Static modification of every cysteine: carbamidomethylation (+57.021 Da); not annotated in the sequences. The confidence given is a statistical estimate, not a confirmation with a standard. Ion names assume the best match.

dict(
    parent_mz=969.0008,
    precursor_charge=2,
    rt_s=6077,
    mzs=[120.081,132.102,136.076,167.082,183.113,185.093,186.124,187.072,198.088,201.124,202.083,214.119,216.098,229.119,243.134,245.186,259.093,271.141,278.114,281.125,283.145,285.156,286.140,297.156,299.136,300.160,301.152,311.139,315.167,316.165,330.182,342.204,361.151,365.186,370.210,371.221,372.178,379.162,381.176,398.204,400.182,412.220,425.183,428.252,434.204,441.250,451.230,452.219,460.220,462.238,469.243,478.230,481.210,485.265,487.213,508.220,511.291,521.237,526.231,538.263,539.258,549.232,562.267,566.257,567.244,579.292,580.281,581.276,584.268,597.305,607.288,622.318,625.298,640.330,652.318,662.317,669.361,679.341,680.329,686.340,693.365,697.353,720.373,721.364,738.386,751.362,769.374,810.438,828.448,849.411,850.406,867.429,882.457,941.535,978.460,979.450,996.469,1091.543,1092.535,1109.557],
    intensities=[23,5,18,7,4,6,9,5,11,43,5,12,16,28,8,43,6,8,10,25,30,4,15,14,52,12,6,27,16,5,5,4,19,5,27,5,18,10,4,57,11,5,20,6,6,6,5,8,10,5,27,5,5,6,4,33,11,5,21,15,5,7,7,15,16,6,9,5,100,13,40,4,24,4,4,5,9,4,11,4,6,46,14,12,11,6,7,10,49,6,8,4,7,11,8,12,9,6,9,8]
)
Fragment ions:
120.081 immonium F
132.102 y1
136.076 immonium Y
245.186 y2
281.125 int(PSN-H2O)
283.145 a2
285.156 int(NVA)
286.140 int(VAD)
297.156 int(NTV-H2O)
299.136 int(PSN)
301.152 int(SNV)
311.139 b2
315.167 int(NTV)
342.204 y3-H2O
361.151 int(YNT-H2O)
372.178 int(IEE)
379.162 int(YNT)
398.204 int(PSNV)
400.182 int(NVAD)
412.220 int(LPSN)
425.183 b3
428.252 int(NTVI)
469.243 int(PSNVA)
478.230 int(YNTV)
485.265 int(IEEL)
508.220 b4-H2O
526.231 b4
584.268 int(PSNVAD)
597.305 a5
607.288 b5-H2O
625.298 b5
720.373 b6-H2O
721.364 b6-NH3
738.386 b6
810.438 y8-H2O
828.448 y8
849.411 b7-H2O
850.406 b7-NH3
867.429 b7
941.535 y9
978.460 b8-H2O
979.450 b8-NH3
996.469 b8
1091.543 b9-H2O
1092.535 b9-NH3
1109.557 b9
Peptide call: FYNTVIEELPSNVADLL (0.99)
Molecular formula: C89H137N19O29
Monoisotopic mass: 1935.9830 Da
Source protein: RNA helicase (AXG93_3661s1020, A0A176VKJ8)
Protein positions: 445-461
Organism: Marchantia polymorpha

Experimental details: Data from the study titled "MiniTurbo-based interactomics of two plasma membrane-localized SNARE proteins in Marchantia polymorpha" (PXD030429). Sample source (organism): Marchantia polymorpha. The protease used was trypsin. Acquired on Q Exactive with HCD.